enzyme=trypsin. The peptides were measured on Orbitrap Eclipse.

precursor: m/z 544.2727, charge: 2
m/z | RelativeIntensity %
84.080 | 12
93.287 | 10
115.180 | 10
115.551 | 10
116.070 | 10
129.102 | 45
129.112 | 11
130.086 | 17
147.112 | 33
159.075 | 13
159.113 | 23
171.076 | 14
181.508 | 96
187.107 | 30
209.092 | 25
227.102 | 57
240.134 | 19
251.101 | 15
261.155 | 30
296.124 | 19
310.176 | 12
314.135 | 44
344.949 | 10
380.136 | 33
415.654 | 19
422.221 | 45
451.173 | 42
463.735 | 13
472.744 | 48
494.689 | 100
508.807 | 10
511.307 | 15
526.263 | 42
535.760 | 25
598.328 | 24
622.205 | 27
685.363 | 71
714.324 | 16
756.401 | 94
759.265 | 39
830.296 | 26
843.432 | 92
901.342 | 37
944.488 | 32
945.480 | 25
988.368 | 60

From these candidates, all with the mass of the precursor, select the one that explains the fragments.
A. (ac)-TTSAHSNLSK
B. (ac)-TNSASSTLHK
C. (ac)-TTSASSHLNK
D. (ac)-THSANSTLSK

C, namely (ac)-TTSASSHLNK. Matched b and y ions: 8 for A, 3 for B, 10 for C and 3 for D.

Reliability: 99%
Ion assignments:
147.112 y1
261.155 y2
511.307 y4
598.328 y5
685.363 y6
756.401 y7
843.432 y8
422.221 y8^2+
944.488 y9
472.744 y9^2+
129.102 y1-18
130.086 y1-17
463.735 y9-18^2+
227.102 b2-18
314.135 b3-18
116.070 a1
535.760 p-17^2+
159.075 int. SA
84.080 imm. K-17